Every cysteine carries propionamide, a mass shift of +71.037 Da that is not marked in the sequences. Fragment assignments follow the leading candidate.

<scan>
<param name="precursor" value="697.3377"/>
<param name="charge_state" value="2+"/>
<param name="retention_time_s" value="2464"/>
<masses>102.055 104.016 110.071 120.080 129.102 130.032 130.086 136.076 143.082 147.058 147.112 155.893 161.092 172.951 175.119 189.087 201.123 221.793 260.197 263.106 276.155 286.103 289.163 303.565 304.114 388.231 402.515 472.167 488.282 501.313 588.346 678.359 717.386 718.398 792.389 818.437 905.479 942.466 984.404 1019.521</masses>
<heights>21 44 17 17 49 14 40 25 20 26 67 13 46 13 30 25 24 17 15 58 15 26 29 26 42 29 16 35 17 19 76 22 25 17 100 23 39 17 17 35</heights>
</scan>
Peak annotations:
147.112: y1 +K
260.197: y2 +L
488.282: y4 +NN
678.359: y5 +W(+3.99)
792.389: y6 +N
905.479: y7 +I
1019.521: y8 +N
189.087: b2 +TS
304.114: b3 +D
129.102: y1-H2O
130.086: y1-NH3
286.103: b3-H2O
472.167: b5-NH3
161.092: a2
Suggested sequence: TSDANINW(+3.99)NNLK
Assignment confidence: 90%
Competing matches: none found
Modifications: oxidation to kynurenine on W8
Chemical formula: C58H92N18O22
Calculated mass: 1392.6634 Da
Cleavages seen: 9 of 11
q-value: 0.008
Organism: Bos taurus
Precursor neutral mass: 1392.661 Da
Order not fixed by the main ion series: T1-S2

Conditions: Biological source: Bos taurus. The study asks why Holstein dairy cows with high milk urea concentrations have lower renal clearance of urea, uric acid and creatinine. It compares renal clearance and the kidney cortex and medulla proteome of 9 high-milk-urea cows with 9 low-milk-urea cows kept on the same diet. Digestion was done with trypsin. The mass spectrometer used for acquisition was Q Exactive HF.